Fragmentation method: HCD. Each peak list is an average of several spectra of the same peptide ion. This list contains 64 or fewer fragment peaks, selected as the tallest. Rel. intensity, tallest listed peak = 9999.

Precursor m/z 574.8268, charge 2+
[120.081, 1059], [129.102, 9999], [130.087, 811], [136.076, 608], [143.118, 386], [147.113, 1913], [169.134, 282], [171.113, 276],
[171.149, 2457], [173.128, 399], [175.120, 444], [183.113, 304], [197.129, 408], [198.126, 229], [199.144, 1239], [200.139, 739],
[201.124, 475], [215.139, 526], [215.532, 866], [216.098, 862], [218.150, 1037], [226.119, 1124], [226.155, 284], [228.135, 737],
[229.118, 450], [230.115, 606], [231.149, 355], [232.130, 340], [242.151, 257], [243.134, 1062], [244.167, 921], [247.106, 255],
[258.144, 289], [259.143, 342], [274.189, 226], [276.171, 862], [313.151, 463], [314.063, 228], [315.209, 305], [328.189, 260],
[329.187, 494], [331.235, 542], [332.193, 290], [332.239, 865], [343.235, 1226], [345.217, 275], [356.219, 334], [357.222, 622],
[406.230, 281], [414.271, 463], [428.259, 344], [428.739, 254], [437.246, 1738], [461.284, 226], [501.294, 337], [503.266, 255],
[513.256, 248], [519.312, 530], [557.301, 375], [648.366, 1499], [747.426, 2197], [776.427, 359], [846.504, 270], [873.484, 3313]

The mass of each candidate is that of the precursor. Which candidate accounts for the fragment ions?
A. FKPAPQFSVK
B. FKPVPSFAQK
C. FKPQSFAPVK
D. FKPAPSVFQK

Pick C, FKPQSFAPVK.

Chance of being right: 0.99
Ions assigned: y1 (147.11) | y3 (343.24) | y4 (414.27) | y6 (648.37) | y7 (776.43) | y8 (873.48) | y8++ (437.25) | b2 (276.17) | y1-H2O (129.10) | y1-NH3 (130.09) | b2-NH3 (259.14) | internal PQS (313.15) | immonium F (120.08)